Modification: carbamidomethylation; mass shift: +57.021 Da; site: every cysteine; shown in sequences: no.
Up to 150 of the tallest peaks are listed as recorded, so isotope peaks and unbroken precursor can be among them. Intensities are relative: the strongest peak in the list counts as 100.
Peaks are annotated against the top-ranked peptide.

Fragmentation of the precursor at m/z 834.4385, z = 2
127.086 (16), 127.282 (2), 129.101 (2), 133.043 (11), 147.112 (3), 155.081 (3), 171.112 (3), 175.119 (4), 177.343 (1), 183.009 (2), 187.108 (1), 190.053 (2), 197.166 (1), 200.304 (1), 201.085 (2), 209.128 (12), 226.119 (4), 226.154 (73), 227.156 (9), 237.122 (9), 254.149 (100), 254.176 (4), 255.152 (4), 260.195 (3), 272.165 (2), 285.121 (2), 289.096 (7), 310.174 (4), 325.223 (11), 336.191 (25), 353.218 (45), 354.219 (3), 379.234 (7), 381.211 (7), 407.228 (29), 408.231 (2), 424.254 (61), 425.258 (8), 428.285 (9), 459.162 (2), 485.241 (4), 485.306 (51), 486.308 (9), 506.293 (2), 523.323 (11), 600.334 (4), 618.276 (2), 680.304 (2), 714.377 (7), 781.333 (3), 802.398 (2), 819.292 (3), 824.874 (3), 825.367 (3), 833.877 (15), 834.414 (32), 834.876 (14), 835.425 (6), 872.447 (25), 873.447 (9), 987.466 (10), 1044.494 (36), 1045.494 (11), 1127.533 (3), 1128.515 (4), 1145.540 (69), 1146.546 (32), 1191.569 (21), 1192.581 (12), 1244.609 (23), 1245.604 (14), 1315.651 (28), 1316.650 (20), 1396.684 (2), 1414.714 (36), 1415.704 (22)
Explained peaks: b2 254.149 | a2 226.154 | y12 1145.540 | b4 424.254 | y5 485.306 | b3 353.218 | y11 1044.494 | y15 1414.714 | y12 iso1 1146.546 | b4-NH3 407.228 | y14 1315.651 | y9 872.447 | b3-NH3 336.191 | y13 1244.609 | y14 iso1 1316.650 | a1 127.086 | y13 iso1 1245.604 | b5 523.323 | a3 325.223 | y11 iso1 1045.494 | y10 987.466 | y4 428.285 | y5 iso1 486.308 | y9 iso1 873.447 | b2-NH3 237.122 | a2 iso1 227.156 | b4 iso1 425.258 | y7 714.377 | y12-NH3 1128.515 | internal GPA 226.119 | b2 iso1 255.152 | y6 600.334 | y1 147.112 | y2 260.195 | b3 iso1 354.219 | y12-H2O 1127.533 | b1 155.081 | internal VA 171.112 | b4-NH3 iso1 408.231 | b5-NH3 506.293 | y1-H2O 129.101
Proposed peptide: [Delta:H(2)C(2)]-QVVAVTGDGTNDGPALK - 80%; alternatively none of these - 20%
Observed mass: 1666.862 Da

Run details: The sample material stems from Mus musculus. Cleaved with trypsin. Setup: Q Exactive, HCD.